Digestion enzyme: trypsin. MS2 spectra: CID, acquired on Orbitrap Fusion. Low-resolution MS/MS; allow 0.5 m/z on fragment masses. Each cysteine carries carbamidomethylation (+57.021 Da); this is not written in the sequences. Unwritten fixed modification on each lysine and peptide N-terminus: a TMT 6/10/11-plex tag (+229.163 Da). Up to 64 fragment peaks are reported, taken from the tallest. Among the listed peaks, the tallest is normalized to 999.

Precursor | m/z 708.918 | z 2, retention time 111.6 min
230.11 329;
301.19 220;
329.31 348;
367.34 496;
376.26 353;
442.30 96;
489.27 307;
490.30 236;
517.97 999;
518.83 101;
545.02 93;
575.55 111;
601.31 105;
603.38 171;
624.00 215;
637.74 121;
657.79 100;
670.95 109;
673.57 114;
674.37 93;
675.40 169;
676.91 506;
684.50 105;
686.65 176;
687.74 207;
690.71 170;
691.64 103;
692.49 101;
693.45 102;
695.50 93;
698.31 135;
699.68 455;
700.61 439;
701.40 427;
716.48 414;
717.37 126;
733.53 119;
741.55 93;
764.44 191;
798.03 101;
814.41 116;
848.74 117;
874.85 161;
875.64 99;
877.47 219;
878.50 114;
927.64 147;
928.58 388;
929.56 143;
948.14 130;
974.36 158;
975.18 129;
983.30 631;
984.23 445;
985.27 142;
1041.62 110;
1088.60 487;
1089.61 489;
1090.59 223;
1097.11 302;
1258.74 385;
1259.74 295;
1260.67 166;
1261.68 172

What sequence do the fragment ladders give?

Precursor (2+) at m/z 708.918: neutral mass 1415.821 Da.

y ions in order from the C-terminus, measured from water plus a proton (19.018):
y1 376.26: +357.24 = K(+229.16)
y2 490.30: +114.04 = N
y3 603.38: +113.08 = L/I
y4 716.48: +113.10 = L/I
y6 928.58: +212.10 = tentatively D + P, or L/I + V, order unknown
y7 1088.60: +160.02 = C(+57.02)
From the last y ion to the intact peptide (MH+): 328.23 = V with the terminal +229.16

From a start of one proton (1.007), the b ions read from the N-terminal end:
b1 329.31: +328.30 = V with the terminal +229.16
b2 489.27: +159.96 = C(+57.02)
b? 814.41: +325.14 = a gap, not read here
b? 927.64: +113.23 = L/I
b? 1041.62: +113.98 = N
From: last b ion; to: whole peptide (MH+ - H2O); difference: 357.20 = K(+229.16)

Partial sequence: VC{212.10}LLNK. Each L may be isoleucine.

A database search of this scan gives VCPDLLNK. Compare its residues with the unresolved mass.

- PD: calculated 212.080, observed 212.10
The peptide's calculated mass is 1415.821 Da.

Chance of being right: 0.99
Fragment annotation:
1088.60	y7
699.68	parent-H2O²⁺
716.48	y4
928.58	y6
376.26	y1
329.31	b1
489.27	b2
490.30	y2
301.19	a1
603.38	y3
927.64	b6
929.56	y6 isotope
717.37	y4 isotope
814.41	b5
1041.62	b7
545.02	y7²⁺